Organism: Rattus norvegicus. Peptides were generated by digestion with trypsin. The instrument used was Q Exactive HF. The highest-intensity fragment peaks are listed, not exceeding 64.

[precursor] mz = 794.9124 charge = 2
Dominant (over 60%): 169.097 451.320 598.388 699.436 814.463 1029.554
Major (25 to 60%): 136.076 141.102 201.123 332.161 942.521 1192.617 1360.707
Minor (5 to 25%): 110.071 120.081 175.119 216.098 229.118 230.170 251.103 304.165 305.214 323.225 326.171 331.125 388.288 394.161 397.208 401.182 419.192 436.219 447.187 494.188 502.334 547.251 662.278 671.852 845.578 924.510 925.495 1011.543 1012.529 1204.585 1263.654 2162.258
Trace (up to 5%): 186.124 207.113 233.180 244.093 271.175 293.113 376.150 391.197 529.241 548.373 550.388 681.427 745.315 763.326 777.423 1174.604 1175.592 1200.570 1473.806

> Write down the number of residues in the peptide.
The peptide is 11 residues long.

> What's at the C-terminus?
K, that is, lysine.

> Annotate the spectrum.
451.32 [y1 +K[TMTpro]] | 598.39 [y2 +F] | 699.44 [y3 +T] | 814.46 [y4 +D] | 942.52 [y5 +Q] | 1029.55 [y6 +S] | 1192.62 [y7 +Y] | 1263.65 [y8 +A] | 1360.71 [y9 +P] | 229.12 [b2 +DI] | 326.17 [b3 +P] | 397.21 [b4 +A] | 681.43 [y3-H2O] | 924.51 [y5-H2O] | 925.50 [y5-NH3] | 1011.54 [y6-H2O] | 1012.53 [y6-NH3] | 1174.60 [y7-H2O] | 1175.59 [y7-NH3] | 671.85 [y9-H2O 2+] | 201.12 [a2] | 141.10 [int(PA-CO)] | 169.10 [int(PA)] | 216.10 [int(SQ)] | 244.09 [int(QD)] | 251.10 [int(YS)] | 331.13 [int(SQD)] | 332.16 [int(PAY)] | 419.19 [int(PAYS)] | 494.19 [int(YSQD)] | 547.25 [int(PAYSQ)] | 662.28 [int(PAYSQD)] | 120.08 [imm. F] | 136.08 [imm. Y] | 305.21 [whole tag]

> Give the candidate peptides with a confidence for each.
DIPAYSQDTFK[TMTpro] [almost certain]